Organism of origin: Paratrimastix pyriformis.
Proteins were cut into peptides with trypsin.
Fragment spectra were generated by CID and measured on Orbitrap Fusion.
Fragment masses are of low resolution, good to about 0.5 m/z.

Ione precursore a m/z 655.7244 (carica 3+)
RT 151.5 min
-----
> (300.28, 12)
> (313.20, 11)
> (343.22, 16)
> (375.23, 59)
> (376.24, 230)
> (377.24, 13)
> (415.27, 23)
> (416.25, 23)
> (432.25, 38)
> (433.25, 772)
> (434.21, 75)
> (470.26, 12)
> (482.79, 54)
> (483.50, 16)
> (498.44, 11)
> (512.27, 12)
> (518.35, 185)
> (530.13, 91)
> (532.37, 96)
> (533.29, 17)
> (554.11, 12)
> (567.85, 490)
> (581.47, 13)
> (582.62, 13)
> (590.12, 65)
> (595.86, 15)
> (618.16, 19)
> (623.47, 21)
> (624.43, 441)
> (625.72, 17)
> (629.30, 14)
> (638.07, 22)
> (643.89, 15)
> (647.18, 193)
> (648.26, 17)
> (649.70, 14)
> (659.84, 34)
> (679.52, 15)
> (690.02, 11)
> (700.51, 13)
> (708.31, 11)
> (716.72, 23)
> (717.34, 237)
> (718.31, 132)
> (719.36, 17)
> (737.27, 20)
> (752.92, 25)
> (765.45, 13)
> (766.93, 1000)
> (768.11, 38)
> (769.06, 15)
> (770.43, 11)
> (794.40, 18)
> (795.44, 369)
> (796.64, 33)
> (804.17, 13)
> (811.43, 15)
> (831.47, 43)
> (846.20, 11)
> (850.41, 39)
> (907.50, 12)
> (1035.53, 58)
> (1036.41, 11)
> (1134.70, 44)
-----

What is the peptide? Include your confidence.
[TMT6plex]-NFVFLGGAVLADVGK[TMT6plex] [confident]

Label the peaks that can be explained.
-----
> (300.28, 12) ?
> (313.20, 11) ?
> (343.22, 16) ?
> (375.23, 59) ?
> (376.24, 230) y1
> (377.24, 13) y1 M+1
> (415.27, 23) y2-H2O
> (416.25, 23) ?
> (432.25, 38) ?
> (433.25, 772) y2
> (434.21, 75) y2 M+1
> (470.26, 12) ?
> (482.79, 54) b7(2+)
> (483.50, 16) ?
> (498.44, 11) ?
> (512.27, 12) ?
> (518.35, 185) b8(2+)
> (530.13, 91) y9(2+)
> (532.37, 96) y3
> (533.29, 17) y3 M+1
> (554.11, 12) ?
> (567.85, 490) b9(2+)
> (581.47, 13) ?
> (582.62, 13) ?
> (590.12, 65) b3
> (595.86, 15) ?
> (618.16, 19) ?
> (623.47, 21) ?
> (624.43, 441) b10(2+)
> (625.72, 17) ?
> (629.30, 14) ?
> (638.07, 22) ?
> (643.89, 15) ?
> (647.18, 193) y4
> (648.26, 17) y4 M+1
> (649.70, 14) ?
> (659.84, 34) b11(2+)
> (679.52, 15) ?
> (690.02, 11) ?
> (700.51, 13) ?
> (708.31, 11) ?
> (716.72, 23) ?
> (717.34, 237) b12(2+)
> (718.31, 132) ?
> (719.36, 17) ?
> (737.27, 20) ?
> (752.92, 25) ?
> (765.45, 13) ?
> (766.93, 1000) b13(2+)
> (768.11, 38) ?
> (769.06, 15) ?
> (770.43, 11) ?
> (794.40, 18) ?
> (795.44, 369) b14(2+)
> (796.64, 33) ?
> (804.17, 13) ?
> (811.43, 15) ?
> (831.47, 43) y6
> (846.20, 11) ?
> (850.41, 39) b5
> (907.50, 12) ?
> (1035.53, 58) b8
> (1036.41, 11) b8 M+1
> (1134.70, 44) b9
-----

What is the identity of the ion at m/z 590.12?
The m/z 590.12 peak is b3, meaning the first 3 residues (NFV), charge 1+.

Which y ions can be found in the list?
y1, y2, y3, y4, y6 and y9.

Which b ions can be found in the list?
b3, b5, b7, b8, b9, b10, b11, b12, b13 and b14.

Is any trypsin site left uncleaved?
None were missed.